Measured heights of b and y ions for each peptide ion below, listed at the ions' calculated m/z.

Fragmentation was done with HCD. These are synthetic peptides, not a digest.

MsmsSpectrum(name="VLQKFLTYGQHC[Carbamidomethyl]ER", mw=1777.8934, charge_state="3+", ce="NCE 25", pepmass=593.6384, peaks=[(175.119, 10, "y1"), (213.160, 35, "b2"), (301.129, 19, "y4 2+"), (341.218, 22, "b3"), (393.669, 14, "y6 2+"), (464.192, 19, "y3"), (475.201, 21, "y7 2+"), (525.725, 17, "y8 2+"), (582.267, 30, "y9 2+"), (601.251, 27, "y4"), (655.801, 76, "y10 2+"), (658.362, 5, "b11 2+"), (719.848, 95, "y11 2+"), (729.310, 8, "y5"), (783.878, 100, "y12 2+"), (786.331, 24, "y6"), (802.898, 4, "b13 2+"), (830.513, 4, "b7"), (840.420, 20, "y13 2+"), (949.394, 11, "y7"), (1050.442, 13, "y8")])

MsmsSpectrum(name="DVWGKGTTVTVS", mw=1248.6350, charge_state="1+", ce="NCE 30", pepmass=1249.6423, peaks=[(215.103, 22, "b2"), (401.182, 55, "b3"), (458.203, 100, "b4"), (586.298, 30, "b5"), (643.320, 75, "b6"), (744.367, 68, "b7"), (792.446, 48, "y8"), (845.415, 39, "b8"), (849.468, 62, "y9"), (944.484, 75, "b9"), (1035.547, 43, "y10"), (1045.531, 37, "b10"), (1134.615, 9, "y11"), (1144.600, 50, "b11")])

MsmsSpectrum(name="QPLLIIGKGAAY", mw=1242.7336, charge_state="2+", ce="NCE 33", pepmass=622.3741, peaks=[(182.081, 63, "y1"), (226.119, 5, "b2"), (253.118, 28, "y2"), (324.155, 1, "y3"), (339.203, 14, "b3"), (381.177, 4, "y4"), (452.287, 9, "b4"), (453.276, 1, "y9 2+"), (509.272, 19, "y5"), (531.837, 16, "b11 2+"), (558.345, 1, "y11 2+"), (565.371, 3, "b5"), (566.293, 84, "y6"), (678.455, 1, "b6"), (679.377, 100, "y7"), (792.461, 52, "y8"), (863.571, 1, "b8"), (905.545, 16, "y9"), (1018.630, 14, "y10"), (1062.667, 1, "b11"), (1115.682, 1, "y11")])

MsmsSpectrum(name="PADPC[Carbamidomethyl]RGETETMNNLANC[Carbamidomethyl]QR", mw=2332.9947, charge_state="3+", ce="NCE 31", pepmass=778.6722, peaks=[(169.097, 21, "b2"), (175.119, 12, "y1"), (284.124, 55, "b3"), (303.178, 6, "y2"), (442.190, 5, "b8 2+"), (463.208, 14, "y3"), (492.714, 6, "b9 2+"), (557.235, 20, "b10 2+"), (577.251, 42, "y4"), (607.759, 36, "b11 2+"), (648.288, 100, "y5"), (673.279, 6, "b12 2+"), (697.309, 4, "b6"), (730.301, 21, "b13 2+"), (761.372, 46, "y6"), (787.322, 21, "b14 2+"), (843.864, 8, "b15 2+"), (875.415, 29, "y7"), (883.373, 7, "b8"), (984.420, 4, "b9"), (989.458, 41, "y8"), (1025.946, 56, "y17 2+"), (1083.460, 16, "y18 2+"), (1113.463, 17, "b10"), (1118.978, 13, "y19 2+"), (1120.499, 19, "y9"), (1214.511, 13, "b11"), (1221.546, 7, "y10"), (1345.551, 8, "b12"), (1459.594, 4, "b13")])

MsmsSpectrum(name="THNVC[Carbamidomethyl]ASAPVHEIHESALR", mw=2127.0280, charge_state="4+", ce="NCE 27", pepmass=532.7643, peaks=[(175.119, 2, "y1"), (239.114, 14, "b2"), (288.203, 1, "y2"), (306.632, 5, "b5 2+"), (342.150, 5, "b6 2+"), (353.157, 3, "b3"), (356.690, 2, "y6 2+"), (359.240, 1, "y3"), (364.525, 2, "y9 3+"), (385.666, 8, "b7 2+"), (413.233, 3, "y7 2+"), (421.185, 3, "b8 2+"), (429.898, 46, "y11 3+"), (446.272, 6, "y4"), (452.225, 8, "b4"), (453.577, 7, "y12 3+"), (469.711, 1, "b9 2+"), (477.754, 2, "y8 2+"), (482.588, 3, "y13 3+"), (506.267, 2, "y14 3+"), (518.581, 2, "b14 3+"), (519.245, 1, "b10 2+"), (546.283, 29, "y9 2+"), (559.611, 4, "y15 3+"), (561.595, 1, "b15 3+"), (575.315, 6, "y5"), (592.633, 2, "y16 3+"), (595.817, 9, "y10 2+"), (612.256, 6, "b5"), (630.648, 4, "y17 3+"), (644.344, 100, "y11 2+"), (652.296, 3, "b12 2+"), (679.862, 16, "y12 2+"), (683.293, 8, "b6"), (708.838, 2, "b13 2+"), (712.374, 5, "y6"), (723.378, 19, "y13 2+"), (758.897, 12, "y14 2+"), (770.325, 7, "b7"), (777.368, 1, "b14 2+"), (825.458, 4, "y7"), (838.912, 7, "y15 2+"), (841.362, 8, "b8"), (954.500, 3, "y8"), (1091.559, 2, "y9")])

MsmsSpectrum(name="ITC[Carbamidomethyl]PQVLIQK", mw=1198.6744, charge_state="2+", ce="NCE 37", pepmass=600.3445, peaks=[(147.113, 23, "y1"), (215.139, 23, "b2"), (275.171, 30, "y2"), (375.170, 4, "b3"), (388.255, 30, "y3"), (413.263, 32, "y7 2+"), (493.279, 10, "y8 2+"), (501.340, 42, "y4"), (600.408, 25, "y5"), (699.349, 6, "b6"), (728.466, 13, "y6"), (812.433, 3, "b7"), (825.519, 100, "y7"), (985.550, 15, "y8"), (1086.598, 7, "y9")])

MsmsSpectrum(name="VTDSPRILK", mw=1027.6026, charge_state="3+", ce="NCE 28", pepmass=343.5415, peaks=[(147.113, 56, "y1"), (201.123, 12, "b2"), (260.197, 14, "y2"), (265.195, 1, "y4 2+"), (313.721, 28, "y5 2+"), (357.237, 100, "y6 2+"), (373.281, 3, "y3"), (414.751, 48, "y7 2+"), (465.274, 96, "y8 2+"), (529.382, 6, "y4"), (626.435, 78, "y5"), (713.467, 83, "y6"), (769.420, 1, "b7"), (828.494, 31, "y7")])

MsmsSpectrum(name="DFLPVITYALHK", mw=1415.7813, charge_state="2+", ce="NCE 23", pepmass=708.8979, peaks=[(147.113, 4, "y1"), (263.103, 39, "b2"), (284.172, 2, "y2"), (376.187, 17, "b3"), (397.256, 2, "y3"), (468.293, 2, "y4"), (473.239, 2, "b4"), (521.308, 100, "y9 2+"), (572.308, 2, "b5"), (577.850, 22, "y10 2+"), (631.356, 3, "y5"), (651.384, 2, "y11 2+"), (685.392, 2, "b6"), (732.404, 8, "y6"), (845.488, 8, "y7"), (944.556, 4, "y8"), (1041.609, 66, "y9"), (1154.693, 2, "y10")])

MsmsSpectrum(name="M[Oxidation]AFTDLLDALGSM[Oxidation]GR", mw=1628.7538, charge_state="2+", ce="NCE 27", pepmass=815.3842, peaks=[(175.119, 2, "y1"), (219.080, 61, "b2"), (232.140, 7, "y2"), (366.148, 71, "b3"), (379.176, 7, "y3"), (466.208, 15, "y4"), (467.196, 16, "b4"), (523.229, 82, "y5"), (582.223, 22, "b5"), (636.313, 37, "y6"), (695.307, 25, "b6"), (706.348, 5, "y13 2+"), (707.350, 47, "y7"), (808.391, 14, "b7"), (822.377, 100, "y8"), (923.418, 10, "b8"), (935.461, 83, "y9"), (994.455, 12, "b9"), (1048.546, 36, "y10"), (1107.539, 8, "b10"), (1163.573, 48, "y11"), (1164.561, 10, "b11"), (1251.593, 1, "b12"), (1264.620, 73, "y12"), (1411.689, 33, "y13"), (1482.726, 5, "y14")])

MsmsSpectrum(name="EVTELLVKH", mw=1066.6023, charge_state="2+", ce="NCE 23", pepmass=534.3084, peaks=[(156.077, 100, "y1"), (229.118, 44, "b2"), (284.172, 29, "y2"), (305.208, 2, "y5 2+"), (330.166, 10, "b3"), (369.729, 3, "y6 2+"), (383.240, 26, "y3"), (420.253, 83, "y7 2+"), (459.209, 12, "b4"), (469.787, 18, "y8 2+"), (496.324, 39, "y4"), (572.293, 15, "b5"), (609.408, 33, "y5"), (685.377, 21, "b6"), (738.451, 23, "y6"), (784.445, 21, "b7"), (839.499, 80, "y7"), (912.540, 5, "b8"), (938.567, 1, "y8")])

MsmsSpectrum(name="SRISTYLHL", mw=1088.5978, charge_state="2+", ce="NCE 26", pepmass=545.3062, peaks=[(132.102, 1, "y1"), (244.140, 1, "b2"), (269.161, 7, "y2"), (354.687, 1, "b6 2+"), (357.224, 1, "b3"), (382.245, 1, "y3"), (411.229, 1, "b7 2+"), (479.759, 13, "b8 2+"), (545.304, 100, "b5"), (545.308, 100, "y4"), (646.356, 1, "y5"), (708.367, 2, "b6"), (733.388, 1, "y6"), (821.452, 14, "b7"), (846.472, 1, "y7"), (958.510, 1, "b8")])

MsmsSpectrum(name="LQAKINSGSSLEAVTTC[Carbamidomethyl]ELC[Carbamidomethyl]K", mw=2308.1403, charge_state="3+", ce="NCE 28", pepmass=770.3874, peaks=[(147.113, 26, "y1"), (242.150, 29, "b2"), (307.143, 30, "y2"), (313.187, 10, "b3"), (405.678, 6, "y6 2+"), (420.228, 10, "y3"), (493.767, 18, "b10 2+"), (549.270, 10, "y4"), (550.309, 11, "b11 2+"), (614.830, 39, "b12 2+"), (650.349, 40, "b13 2+"), (709.301, 22, "y5"), (810.348, 47, "y6"), (911.396, 100, "y7"), (986.527, 16, "b10"), (1010.465, 47, "y8"), (1034.506, 11, "y19 2+"), (1081.502, 39, "y9"), (1210.544, 28, "y10"), (1228.653, 12, "b12")])